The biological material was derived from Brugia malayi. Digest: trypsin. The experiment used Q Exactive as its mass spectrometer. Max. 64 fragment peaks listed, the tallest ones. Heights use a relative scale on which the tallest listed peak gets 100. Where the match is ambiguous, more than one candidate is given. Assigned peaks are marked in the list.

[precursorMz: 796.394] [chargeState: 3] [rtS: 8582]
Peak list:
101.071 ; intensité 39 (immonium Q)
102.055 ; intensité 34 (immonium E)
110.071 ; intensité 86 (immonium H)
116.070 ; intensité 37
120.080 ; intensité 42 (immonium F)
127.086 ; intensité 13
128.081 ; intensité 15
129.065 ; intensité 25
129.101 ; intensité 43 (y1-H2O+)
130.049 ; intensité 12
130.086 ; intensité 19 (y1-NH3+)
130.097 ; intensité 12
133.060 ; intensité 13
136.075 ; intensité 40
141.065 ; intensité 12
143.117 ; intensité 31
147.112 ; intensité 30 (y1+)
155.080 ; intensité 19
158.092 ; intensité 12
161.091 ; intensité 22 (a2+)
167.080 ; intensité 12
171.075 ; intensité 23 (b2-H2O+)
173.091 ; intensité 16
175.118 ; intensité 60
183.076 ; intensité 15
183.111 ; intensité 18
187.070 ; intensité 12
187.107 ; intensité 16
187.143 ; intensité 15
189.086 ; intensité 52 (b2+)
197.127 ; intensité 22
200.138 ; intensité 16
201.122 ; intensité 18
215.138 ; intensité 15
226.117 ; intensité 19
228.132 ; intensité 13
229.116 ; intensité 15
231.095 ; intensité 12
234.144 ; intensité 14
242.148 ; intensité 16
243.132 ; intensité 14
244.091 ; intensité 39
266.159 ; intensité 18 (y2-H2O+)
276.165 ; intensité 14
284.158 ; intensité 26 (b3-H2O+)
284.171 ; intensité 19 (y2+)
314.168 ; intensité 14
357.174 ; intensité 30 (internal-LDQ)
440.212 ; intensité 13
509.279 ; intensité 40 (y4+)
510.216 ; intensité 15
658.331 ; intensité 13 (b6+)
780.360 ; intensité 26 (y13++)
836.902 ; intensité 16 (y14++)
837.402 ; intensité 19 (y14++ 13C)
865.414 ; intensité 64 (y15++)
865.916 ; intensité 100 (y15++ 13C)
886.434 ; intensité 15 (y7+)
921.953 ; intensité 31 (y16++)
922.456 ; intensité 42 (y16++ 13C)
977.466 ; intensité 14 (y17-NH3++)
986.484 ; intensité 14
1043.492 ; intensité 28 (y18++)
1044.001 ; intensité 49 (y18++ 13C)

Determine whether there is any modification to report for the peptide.
Yes, the peptide has carbamidomethylation on C12.

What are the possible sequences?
{"STLDQIGITANC(+57.02)NLEFTPQHK": "99%"}

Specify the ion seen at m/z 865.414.
The annotation at m/z 865.414 is y15++, which stands for the last 15 residues (GITANCNLEFTPQHK), charge 2+.